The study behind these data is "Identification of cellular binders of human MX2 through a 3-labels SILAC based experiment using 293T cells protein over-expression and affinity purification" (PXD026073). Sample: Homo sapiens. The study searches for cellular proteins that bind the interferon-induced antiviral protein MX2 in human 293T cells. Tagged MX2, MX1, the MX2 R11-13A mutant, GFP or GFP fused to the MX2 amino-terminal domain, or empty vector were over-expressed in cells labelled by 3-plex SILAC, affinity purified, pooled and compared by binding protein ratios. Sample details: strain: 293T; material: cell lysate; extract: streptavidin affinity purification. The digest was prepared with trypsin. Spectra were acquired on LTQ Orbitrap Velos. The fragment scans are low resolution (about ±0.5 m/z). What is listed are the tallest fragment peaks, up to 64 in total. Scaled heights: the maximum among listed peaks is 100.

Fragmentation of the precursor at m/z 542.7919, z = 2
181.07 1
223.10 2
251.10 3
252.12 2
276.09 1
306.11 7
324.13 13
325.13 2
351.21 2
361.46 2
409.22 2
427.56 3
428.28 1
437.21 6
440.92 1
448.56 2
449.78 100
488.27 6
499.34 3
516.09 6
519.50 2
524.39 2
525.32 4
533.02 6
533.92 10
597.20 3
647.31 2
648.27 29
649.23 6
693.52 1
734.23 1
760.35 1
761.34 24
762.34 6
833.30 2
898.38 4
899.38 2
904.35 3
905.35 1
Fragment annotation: 181.07: y1; 351.21: y3; 488.27: y4; 648.27: y5; 761.34: y6; 898.38: y7; 449.78: y7^2+; 499.34: y8^2+; 324.13: b3; 437.21: b4; 597.20: b5; 833.30: b7; 904.35: b8; 306.11: b3-H2O; 533.92: precursor-H2O^2+; 649.23: y5 isotope; 762.34: y6 isotope; 899.38: y7 isotope; 905.35: b8 isotope
Rank 1: SVHIC(cam)HVAR(+6)
Match probability: 0.99
Modifications: carbamidomethylation on C5 and a heavy SILAC label on R9; Molecular formula: C39[13C]6H75N17O12S; Explained intensity: 83%; Bonds covered: 8 of 8; Protein's organism: Homo sapiens